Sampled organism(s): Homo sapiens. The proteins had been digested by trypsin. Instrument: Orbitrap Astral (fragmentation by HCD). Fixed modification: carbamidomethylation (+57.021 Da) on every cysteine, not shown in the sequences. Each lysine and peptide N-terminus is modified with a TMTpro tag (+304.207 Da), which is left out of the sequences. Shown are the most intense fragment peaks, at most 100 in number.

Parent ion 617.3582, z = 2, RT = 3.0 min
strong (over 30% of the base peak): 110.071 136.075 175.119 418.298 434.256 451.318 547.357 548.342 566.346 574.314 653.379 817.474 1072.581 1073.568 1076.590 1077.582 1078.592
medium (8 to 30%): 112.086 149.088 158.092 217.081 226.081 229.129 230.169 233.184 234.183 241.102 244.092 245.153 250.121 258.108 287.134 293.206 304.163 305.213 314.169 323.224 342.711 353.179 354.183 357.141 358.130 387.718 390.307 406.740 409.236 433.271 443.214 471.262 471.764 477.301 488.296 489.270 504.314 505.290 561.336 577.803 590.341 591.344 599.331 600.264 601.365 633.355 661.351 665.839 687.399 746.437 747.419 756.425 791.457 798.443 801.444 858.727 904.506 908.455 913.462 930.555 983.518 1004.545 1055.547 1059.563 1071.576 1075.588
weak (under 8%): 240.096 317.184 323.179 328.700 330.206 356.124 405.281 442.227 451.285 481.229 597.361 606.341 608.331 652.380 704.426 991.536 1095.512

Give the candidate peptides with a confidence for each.
QAELAIER
Certainty: 99%
Other contenders: none found

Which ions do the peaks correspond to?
{"175.119": "y1", "817.474": "b5", "633.355": "b3", "601.365": "y5", "305.213": "whole tag", "433.271": "b1", "801.444": "y7", "304.163": "y2", "930.555": "b6", "287.134": "y2-NH3", "746.437": "b4", "158.092": "y1-NH3", "112.086": "immonium R-NH3", "504.314": "b2", "471.262": "y4-NH3", "405.281": "a1"}